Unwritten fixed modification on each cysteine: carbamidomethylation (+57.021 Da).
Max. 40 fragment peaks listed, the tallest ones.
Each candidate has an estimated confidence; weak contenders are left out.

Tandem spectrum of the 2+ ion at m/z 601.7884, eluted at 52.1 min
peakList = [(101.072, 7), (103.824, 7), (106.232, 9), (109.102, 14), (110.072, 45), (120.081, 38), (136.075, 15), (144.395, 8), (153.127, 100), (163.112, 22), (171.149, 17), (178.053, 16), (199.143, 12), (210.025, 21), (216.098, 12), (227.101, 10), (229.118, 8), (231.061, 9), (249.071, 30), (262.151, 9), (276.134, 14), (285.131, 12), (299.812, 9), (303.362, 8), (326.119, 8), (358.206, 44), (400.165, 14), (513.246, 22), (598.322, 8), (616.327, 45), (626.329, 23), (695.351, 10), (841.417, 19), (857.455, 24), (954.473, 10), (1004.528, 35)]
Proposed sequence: FHDLLSQLDD
Confidence: 99%
Alternative assignments: none close
Modified residues: none; Elemental formula: C53H79N13O19; Theoretical neutral mass: 1201.5615 Da; Matched intensity: 32%; Cleavages seen: 6 of 9; From protein: Signal transducer and activator of transcription 1-alpha/beta (STAT1, P42224); Protein's organism: Homo sapiens; Neutral mass: 1201.562 Da; Termini: one end was not made by the enzyme; Order taken from the database: F1-H2, S6-Q7
Ions assigned: Imm-H (110.072), Imm-F (120.081), y2 (249.071), b5 (626.329), b4 (513.246), b7 (841.417), b3 (400.165), b2 (285.131), b6-H2O (695.351), y2-H2O (231.061), Imm-Q (101.072)

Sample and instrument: Digested with trypsin. Instrument used: Q Exactive. Fragmentation used: HCD.